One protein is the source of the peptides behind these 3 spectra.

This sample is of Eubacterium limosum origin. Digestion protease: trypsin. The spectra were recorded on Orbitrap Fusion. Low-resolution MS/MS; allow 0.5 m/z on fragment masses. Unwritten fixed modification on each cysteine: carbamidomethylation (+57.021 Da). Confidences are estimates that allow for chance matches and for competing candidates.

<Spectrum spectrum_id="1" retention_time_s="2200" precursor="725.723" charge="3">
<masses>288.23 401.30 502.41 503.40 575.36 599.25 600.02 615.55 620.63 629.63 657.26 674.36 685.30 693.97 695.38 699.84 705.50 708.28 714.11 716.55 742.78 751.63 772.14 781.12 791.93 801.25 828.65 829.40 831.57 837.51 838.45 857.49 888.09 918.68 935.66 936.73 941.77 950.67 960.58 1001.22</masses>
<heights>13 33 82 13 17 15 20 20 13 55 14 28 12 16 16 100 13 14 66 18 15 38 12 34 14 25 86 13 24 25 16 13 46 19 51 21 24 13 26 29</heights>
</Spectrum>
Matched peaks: b15-H2O²⁺ = 828.65, y4 = 502.41, y11²⁺ = 629.63, b17-H2O²⁺ = 935.66, b16²⁺ = 888.09, y13²⁺ = 751.63, b14²⁺ = 781.12, y3 = 401.30, b18²⁺ = 1001.22, b6 = 674.36, y8 = 960.58, b15²⁺ = 837.51, y14²⁺ = 801.25, y7 = 831.57, y17-H2O²⁺ = 941.77, y5 = 615.55, y6 = 716.55, b5 = 575.36, y12²⁺ = 693.97, y17²⁺ = 950.67, y4+i = 503.40, y15²⁺ = 857.49, y2 = 288.23, b14-H2O²⁺ = 772.14
Leading candidate: FQSVLVDEPTVEDTITILR [firm, 99%]

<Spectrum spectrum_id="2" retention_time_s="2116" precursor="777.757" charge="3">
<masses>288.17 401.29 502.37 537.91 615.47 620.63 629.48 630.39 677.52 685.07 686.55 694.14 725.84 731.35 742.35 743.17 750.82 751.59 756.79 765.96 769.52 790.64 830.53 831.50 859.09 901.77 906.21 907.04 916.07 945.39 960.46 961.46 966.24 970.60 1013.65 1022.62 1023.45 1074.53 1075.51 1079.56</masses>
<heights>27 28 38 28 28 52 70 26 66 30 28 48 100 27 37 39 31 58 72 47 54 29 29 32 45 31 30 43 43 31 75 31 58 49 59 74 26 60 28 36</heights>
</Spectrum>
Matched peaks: y8 = 960.46, b18²⁺ = 1022.62, y11²⁺ = 629.48, b9 = 1074.53, y13²⁺ = 751.59, b17²⁺ = 966.24, y12²⁺ = 694.14, b15²⁺ = 859.09, y16²⁺ = 907.04, y4 = 502.37, y7 = 831.50, b13²⁺ = 750.82, y8+i = 961.46, b8 = 945.39, b7 = 830.53, y5 = 615.47, b12²⁺ = 686.55, y3 = 401.29, b9²⁺ = 537.91, b9+i = 1075.51, y2 = 288.17, b6 = 731.35
Leading candidate: RFQSVLVDEPTVEDTITILR [firm, 99%]

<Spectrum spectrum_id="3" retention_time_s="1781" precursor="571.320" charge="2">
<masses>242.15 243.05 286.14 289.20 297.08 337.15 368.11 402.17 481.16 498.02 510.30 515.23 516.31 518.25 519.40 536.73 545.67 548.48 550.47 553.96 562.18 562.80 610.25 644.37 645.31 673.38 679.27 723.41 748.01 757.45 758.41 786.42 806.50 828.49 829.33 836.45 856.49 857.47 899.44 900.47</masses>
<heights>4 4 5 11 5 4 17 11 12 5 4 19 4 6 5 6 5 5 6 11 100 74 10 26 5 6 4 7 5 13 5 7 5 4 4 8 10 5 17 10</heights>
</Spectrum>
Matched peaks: precursor-H2O²⁺ = 562.18, y5 = 644.37, y4 = 515.23, b4-NH3 = 368.11, y8 = 899.44, y6 = 757.45, b5-NH3 = 481.16, y3 = 402.17, y2 = 289.20, y8+i = 900.47, b6-NH3 = 610.25, b8-NH3 = 836.45, b7-NH3 = 723.41, y6+i = 758.41, y5+i = 645.31, b3-NH3 = 297.08, a3 = 286.14, y7 = 828.49, b2 = 243.05, y4+i = 516.31
Leading candidate: QNAALELLNR [firm, 99%]

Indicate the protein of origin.
Chaperone protein ClpB (clpB, A0ABT5UIP6).

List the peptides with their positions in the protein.
QNAALELLNR (124-133), RFQSVLVDEPTVEDTITILR (337-356), FQSVLVDEPTVEDTITILR (338-356).

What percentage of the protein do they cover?
Coverage 3% (30/867 residues).